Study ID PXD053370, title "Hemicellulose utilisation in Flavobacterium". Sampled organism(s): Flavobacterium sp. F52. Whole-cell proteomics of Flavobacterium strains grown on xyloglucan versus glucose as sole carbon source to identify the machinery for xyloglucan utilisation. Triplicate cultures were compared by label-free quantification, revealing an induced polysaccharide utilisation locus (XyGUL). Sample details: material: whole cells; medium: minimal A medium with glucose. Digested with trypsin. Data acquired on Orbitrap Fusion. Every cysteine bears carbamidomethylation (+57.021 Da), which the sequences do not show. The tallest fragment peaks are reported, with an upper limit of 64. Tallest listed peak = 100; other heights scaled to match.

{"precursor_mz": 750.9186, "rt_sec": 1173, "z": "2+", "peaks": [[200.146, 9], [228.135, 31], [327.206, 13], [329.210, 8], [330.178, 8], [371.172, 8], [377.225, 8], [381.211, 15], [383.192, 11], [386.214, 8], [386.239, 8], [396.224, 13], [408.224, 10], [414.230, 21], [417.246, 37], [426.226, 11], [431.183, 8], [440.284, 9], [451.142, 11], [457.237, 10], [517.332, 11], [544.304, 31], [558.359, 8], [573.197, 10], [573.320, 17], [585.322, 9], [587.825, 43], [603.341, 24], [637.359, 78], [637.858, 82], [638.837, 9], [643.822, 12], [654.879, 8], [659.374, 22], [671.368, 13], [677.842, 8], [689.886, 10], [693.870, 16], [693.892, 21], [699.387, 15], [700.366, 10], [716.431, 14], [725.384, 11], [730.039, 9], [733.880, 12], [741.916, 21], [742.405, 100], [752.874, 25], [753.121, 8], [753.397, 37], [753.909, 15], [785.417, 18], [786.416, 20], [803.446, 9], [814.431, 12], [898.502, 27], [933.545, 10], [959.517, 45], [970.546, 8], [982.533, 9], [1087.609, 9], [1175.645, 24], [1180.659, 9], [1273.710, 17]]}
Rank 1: NIVSKNELSVAQAK
Confidence: 0.99
Mods: none; Chemical formula: C64H113N19O22; Precursor mass error: -5.4 ppm; Bond coverage: 8 of 13; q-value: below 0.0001; Residues whose order the peaks leave open: N6-E7, S9-V10, A11-K14
Identified fragments: 417.246 -> y4; 603.341 -> y6; 716.431 -> y7; 959.517 -> y9; 1087.609 -> y10; 544.304 -> y10^2+; 587.825 -> y11^2+; 1273.710 -> y12; 637.359 -> y12^2+; 693.892 -> y13^2+; 228.135 -> b2; 327.206 -> b3; 414.230 -> b4; 785.417 -> b7; 898.502 -> b8; 396.224 -> b4-H2O; 386.239 -> a4; 741.916 -> precursor-H2O^2+; 742.405 -> precursor-NH3^2+; 330.178 -> internal SKN; 637.858 -> y12^2+ 13C